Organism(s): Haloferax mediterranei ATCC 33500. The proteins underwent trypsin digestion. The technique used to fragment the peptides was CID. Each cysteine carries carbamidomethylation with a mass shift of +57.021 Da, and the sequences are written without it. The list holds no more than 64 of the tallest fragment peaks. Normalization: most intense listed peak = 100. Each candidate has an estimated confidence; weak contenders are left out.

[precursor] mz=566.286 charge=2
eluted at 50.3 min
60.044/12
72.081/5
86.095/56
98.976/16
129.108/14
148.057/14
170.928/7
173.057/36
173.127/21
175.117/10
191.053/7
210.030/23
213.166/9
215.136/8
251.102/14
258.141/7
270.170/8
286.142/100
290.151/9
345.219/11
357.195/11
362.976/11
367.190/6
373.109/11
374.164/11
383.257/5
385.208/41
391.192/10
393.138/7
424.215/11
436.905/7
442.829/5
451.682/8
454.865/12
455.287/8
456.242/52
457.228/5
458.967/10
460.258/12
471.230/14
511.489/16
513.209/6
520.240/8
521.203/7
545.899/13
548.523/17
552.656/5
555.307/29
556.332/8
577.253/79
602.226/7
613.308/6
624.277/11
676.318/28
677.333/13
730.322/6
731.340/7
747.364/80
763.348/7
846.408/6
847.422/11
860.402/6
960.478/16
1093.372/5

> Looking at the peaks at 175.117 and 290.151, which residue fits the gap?
Observed 115.034, residue mass 115.027, matched to aspartate (D).

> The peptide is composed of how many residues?
Residues: 10.

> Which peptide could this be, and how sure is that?
[Carbamyl]-ELVAVGETDR - very likely

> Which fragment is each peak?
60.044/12 ?
72.081/5 immonium V
86.095/56 immonium L/I
98.976/16 ?
129.108/14 ?
148.057/14 ?
170.928/7 ?
173.057/36 b1
173.127/21 ?
175.117/10 y1
191.053/7 ?
210.030/23 ?
213.166/9 ?
215.136/8 ?
251.102/14 ?
258.141/7 a2
270.170/8 ?
286.142/100 b2
290.151/9 y2
345.219/11 ?
357.195/11 ?
362.976/11 ?
367.190/6 b3-H2O
373.109/11 ?
374.164/11 y3-NH3
383.257/5 ?
385.208/41 b3
391.192/10 y3
393.138/7 ?
424.215/11 ?
436.905/7 ?
442.829/5 ?
451.682/8 ?
454.865/12 ?
455.287/8 ?
456.242/52 b4
457.228/5 ?
458.967/10 ?
460.258/12 ?
471.230/14 ?
511.489/16 ?
513.209/6 ?
520.240/8 y4
521.203/7 ?
545.899/13 ?
548.523/17 ?
552.656/5 ?
555.307/29 b5
556.332/8 ?
577.253/79 y5
602.226/7 ?
613.308/6 ?
624.277/11 ?
676.318/28 y6
677.333/13 ?
730.322/6 ?
731.340/7 ?
747.364/80 y7
763.348/7 ?
846.408/6 ?
847.422/11 ?
860.402/6 ?
960.478/16 ?
1093.372/5 ?